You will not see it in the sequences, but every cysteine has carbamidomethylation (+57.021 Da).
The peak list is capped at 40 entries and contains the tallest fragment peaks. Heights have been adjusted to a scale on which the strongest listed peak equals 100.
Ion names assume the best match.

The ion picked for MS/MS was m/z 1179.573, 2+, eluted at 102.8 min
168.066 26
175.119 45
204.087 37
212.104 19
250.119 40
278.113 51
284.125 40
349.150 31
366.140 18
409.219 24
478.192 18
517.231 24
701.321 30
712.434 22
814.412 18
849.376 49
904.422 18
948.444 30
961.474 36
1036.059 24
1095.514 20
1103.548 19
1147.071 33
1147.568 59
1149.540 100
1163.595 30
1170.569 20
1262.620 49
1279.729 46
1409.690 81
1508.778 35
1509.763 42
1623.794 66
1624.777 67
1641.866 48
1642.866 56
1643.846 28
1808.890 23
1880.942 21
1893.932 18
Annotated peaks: y1 175.119, y3 409.219, y5 701.321, y6 814.412, y7 961.474, y15 1880.942, b2 278.113, b3 349.150, b4 478.192, a2 250.119, parent-H2O 2+ 1170.569
Sequence: NYAEAK[Trimethyl]DVFLGM[Oxidation]FLYEYAR
Confidence: 35%
Observed mass: 2357.131 Da

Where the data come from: Organism(s): Homo sapiens. Sample conditions: material: wound fluid; clinical group: fingertip amputation wound; treatment: silicone finger cap. Peptides were produced with trypsin as the protease. Mass spectrometer: Q Exactive HF.